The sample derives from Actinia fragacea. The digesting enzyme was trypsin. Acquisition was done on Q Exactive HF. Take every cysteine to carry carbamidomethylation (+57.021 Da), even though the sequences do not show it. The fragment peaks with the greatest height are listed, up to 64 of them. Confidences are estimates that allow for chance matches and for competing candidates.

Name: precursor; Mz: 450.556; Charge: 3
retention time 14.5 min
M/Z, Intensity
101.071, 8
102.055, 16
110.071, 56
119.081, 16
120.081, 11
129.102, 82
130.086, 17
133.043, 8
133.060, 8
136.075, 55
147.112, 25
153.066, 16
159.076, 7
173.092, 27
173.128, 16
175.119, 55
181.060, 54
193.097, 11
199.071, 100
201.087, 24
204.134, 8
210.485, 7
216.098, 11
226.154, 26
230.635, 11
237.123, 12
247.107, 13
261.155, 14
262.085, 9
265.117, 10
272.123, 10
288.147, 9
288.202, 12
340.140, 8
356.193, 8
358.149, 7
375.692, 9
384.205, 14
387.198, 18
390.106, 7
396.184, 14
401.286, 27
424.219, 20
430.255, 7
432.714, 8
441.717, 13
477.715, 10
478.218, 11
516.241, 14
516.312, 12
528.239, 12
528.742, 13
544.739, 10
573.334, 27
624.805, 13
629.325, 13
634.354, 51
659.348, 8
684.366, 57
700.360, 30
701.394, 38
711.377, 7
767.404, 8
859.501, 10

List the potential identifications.
1. TCDNPKPLYGGK, 99%

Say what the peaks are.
[(129.102, "y1-H2O"), (136.075, "imm Y"), (634.354, "y6"), (147.112, "y1"), (424.219, "y4"), (130.086, "y1-NH3"), (261.155, "y3"), (624.805, "y11++"), (859.501, "y8"), (262.085, "b2"), (204.134, "y2"), (133.043, "imm C(cam)"), (430.255, "y8++")]

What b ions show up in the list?
b2.